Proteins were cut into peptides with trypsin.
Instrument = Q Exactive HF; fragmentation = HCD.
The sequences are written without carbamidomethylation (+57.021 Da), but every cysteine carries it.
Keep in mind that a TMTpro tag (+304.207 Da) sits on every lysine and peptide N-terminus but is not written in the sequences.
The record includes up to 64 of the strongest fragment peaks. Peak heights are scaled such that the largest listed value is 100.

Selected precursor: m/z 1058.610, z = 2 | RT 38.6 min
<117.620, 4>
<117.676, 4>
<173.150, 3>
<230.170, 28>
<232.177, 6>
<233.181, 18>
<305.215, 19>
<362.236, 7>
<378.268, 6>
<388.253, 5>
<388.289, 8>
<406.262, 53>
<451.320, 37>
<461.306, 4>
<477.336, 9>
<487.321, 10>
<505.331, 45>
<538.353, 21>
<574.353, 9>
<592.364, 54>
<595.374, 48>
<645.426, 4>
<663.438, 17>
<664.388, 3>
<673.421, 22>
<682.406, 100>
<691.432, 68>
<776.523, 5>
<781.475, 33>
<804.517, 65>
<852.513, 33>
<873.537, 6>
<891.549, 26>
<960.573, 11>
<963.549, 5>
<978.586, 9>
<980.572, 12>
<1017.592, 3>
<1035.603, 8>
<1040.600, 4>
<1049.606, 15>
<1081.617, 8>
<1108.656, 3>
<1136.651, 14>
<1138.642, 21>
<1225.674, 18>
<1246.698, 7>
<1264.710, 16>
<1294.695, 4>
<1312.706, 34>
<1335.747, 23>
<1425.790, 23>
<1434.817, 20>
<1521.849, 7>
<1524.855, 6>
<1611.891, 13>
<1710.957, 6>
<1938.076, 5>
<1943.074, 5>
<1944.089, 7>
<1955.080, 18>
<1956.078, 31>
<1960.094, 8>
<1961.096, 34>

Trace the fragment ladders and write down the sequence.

Precursor m/z 1058.610, charge 2+, neutral mass 2115.205 Da.

y series, reading in from the C-terminus, initial value water plus a proton (19.018):
y1 451.320: +432.302 = K(+304.21)
y2 538.353: +87.033 = S
y3 595.374: +57.021 = G
y4 682.406: +87.032 = S
y5 781.475: +99.069 = V
y6 852.513: +71.038 = A
y7 980.572: +128.059 = Q
y8 1081.617: +101.045 = T
y9 1138.642: +57.025 = G
y10 1225.674: +87.032 = S
y11 1312.706: +87.032 = S
y12 1425.790: +113.084 = L/I
y13 1524.855: +99.065 = V
y14 1611.891: +87.036 = S
y15 1710.957: +99.066 = V
MH+ - last y ion: 405.26 = T with the terminal +304.21

b series, N-terminal end first, starting from the mass of a proton (1.007):
b1 406.262: +405.255 = T with the terminal +304.21
b2 505.331: +99.069 = V
b3 592.364: +87.033 = S
b4 691.432: +99.068 = V
b5 804.517: +113.085 = L/I
b6 891.549: +87.032 = S
b7 978.586: +87.037 = S
b8 1035.603: +57.017 = G
b9 1136.651: +101.048 = T
b10 1264.710: +128.059 = Q
b11 1335.747: +71.037 = A
b12 1434.817: +99.070 = V
b13 1521.849: +87.032 = S
MH+ less water exceeds the last b ion by 576.35, corresponding to an unassigned stretch

Calculated mass 2115.203 Da; matched peptide TVSVLSSGTQAVSGSK. These steps cannot tell L from I.

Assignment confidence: 0.99
Fragment annotation:
tag ion: 305.215
a_1: 378.268
b_1: 406.262
y_1: 451.320
a_2: 477.336
b_2-H2O: 487.321
b_2: 505.331
y_2: 538.353
b_3-H2O: 574.353
b_3: 592.364
y_3: 595.374
a_4: 663.438
b_4-H2O: 673.421
y_4: 682.406
b_4: 691.432
a_5: 776.523
y_5: 781.475
b_5: 804.517
y_6: 852.513
b_6-H2O: 873.537
b_6: 891.549
b_7-H2O: 960.573
y_7-NH3: 963.549
b_7: 978.586
y_7: 980.572
b_8-H2O: 1017.592
b_8: 1035.603
precursor-H2O^2+: 1049.606
y_8: 1081.617
a_9: 1108.656
b_9: 1136.651
y_9: 1138.642
y_10: 1225.674
b_10-H2O: 1246.698
b_10: 1264.710
y_11-H2O: 1294.695
y_11: 1312.706
b_11: 1335.747
y_12: 1425.790
b_12: 1434.817
b_13: 1521.849
y_13: 1524.855
y_14: 1611.891
y_15: 1710.957